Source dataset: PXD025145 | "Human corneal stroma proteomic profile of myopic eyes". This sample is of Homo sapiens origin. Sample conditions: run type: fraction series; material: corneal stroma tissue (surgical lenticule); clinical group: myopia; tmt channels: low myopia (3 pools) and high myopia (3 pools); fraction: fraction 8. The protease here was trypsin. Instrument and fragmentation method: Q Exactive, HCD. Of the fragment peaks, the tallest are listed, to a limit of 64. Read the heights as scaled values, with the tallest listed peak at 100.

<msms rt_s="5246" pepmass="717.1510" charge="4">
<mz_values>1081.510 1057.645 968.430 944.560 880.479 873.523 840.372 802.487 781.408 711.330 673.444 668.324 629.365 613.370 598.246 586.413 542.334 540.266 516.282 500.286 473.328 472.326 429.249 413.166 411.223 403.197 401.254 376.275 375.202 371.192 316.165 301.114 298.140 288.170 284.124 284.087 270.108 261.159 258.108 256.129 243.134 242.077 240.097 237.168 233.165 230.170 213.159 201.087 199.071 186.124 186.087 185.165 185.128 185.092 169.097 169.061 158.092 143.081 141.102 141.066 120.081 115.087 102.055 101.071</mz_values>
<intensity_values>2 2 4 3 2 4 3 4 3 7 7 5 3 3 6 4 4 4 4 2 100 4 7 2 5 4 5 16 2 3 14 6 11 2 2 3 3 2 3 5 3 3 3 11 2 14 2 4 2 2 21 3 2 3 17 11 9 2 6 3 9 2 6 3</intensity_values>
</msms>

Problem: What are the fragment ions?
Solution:
y1 +K(+229.16)	376.275
y2 +P	473.328
y2^2	237.168
y3 +L	586.413
y4 +S	673.444
y5 +E	802.487
y6 +A	873.523
y7 +A	944.560
y8 +L	1057.645
b2 +NA	186.087
b3 +D	301.114
b6 +PAE	598.246
b7 +L	711.330
b8 +E	840.372
b9 +Q	968.430
b10 +I	1081.510
b2-NH3	169.061
b3-NH3	284.087
a2	158.092
int(AA-CO)	115.087
int(PA-CO)	141.102
int(AA)	143.081
int(PA)	169.097
int(SP)	185.092
int(LA)	185.128
int(IV-CO)	185.165
int(AE)	201.087
int(IV)	213.159
int(FI-CO)	233.165
int(EQ-H2O)	240.097
int(EL)	243.134
int(SPA)	256.129
int(EQ)	258.108
int(FI)	261.159
int(ADP)	284.124
int(PAE)	298.140
int(PAF)	316.165
int(LEQ)	371.192
int(SPAF)	403.197
int(PAEL)	411.223
int(DPAE)	413.166
int(PAFI)	429.249
int(PAELE)	540.266
int(PAFIL)	542.334
int(PAFILA)	613.370
int(PAELEQ)	668.324
imm Q	101.071
imm E	102.055
imm F	120.081
intact tag	230.170

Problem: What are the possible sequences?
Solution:
1. NADPAELEQIVLSPAFILAAESLPK(+229.16), 99%

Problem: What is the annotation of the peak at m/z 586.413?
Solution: It is y3 at m/z 586.413: the last 3 residues (LPK), charge 1+.